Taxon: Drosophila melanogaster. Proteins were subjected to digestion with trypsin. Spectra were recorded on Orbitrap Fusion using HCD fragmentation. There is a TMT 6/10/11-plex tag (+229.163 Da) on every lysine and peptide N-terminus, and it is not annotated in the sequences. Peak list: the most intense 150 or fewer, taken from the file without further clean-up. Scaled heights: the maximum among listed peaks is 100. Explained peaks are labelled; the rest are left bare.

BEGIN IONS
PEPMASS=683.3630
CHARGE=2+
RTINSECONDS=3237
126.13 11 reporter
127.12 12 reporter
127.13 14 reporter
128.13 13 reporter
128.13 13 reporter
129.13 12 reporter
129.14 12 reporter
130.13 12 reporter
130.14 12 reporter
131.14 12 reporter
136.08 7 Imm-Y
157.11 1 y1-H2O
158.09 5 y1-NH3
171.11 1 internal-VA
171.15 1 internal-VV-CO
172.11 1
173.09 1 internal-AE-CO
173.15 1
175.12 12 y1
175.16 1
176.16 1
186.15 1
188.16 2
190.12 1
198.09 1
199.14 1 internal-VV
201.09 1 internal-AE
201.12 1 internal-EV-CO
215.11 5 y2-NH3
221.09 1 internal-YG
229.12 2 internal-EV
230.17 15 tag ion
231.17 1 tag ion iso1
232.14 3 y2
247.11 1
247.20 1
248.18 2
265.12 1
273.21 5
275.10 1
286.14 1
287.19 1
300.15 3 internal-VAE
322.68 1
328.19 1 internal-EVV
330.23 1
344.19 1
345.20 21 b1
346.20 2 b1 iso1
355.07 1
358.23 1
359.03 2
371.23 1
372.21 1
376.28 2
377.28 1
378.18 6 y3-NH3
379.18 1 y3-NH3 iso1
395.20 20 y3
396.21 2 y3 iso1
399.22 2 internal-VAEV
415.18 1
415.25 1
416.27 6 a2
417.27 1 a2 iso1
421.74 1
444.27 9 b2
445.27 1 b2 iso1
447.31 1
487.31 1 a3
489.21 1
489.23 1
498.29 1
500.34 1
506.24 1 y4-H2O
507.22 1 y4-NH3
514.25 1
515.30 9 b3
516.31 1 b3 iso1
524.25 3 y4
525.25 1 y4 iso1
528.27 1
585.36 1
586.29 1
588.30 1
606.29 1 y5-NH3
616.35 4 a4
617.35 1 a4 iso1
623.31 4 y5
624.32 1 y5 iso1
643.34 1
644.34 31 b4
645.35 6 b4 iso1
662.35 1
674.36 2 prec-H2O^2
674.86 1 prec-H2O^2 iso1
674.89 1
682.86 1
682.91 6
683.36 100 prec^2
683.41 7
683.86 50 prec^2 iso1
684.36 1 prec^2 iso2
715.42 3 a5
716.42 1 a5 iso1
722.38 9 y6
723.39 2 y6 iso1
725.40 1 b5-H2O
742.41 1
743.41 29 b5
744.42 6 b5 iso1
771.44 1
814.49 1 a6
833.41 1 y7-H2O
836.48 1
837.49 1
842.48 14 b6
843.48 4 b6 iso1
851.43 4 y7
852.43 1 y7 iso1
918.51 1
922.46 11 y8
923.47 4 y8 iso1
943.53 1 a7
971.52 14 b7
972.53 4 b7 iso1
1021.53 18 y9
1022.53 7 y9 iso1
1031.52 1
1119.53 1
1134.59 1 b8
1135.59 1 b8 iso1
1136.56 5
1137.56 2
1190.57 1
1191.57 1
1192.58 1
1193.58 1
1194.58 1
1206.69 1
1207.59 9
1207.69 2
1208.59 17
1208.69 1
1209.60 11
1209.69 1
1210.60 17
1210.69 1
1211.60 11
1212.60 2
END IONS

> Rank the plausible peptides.
DVAEVVEYGR
Reliability: 99%

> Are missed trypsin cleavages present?
None.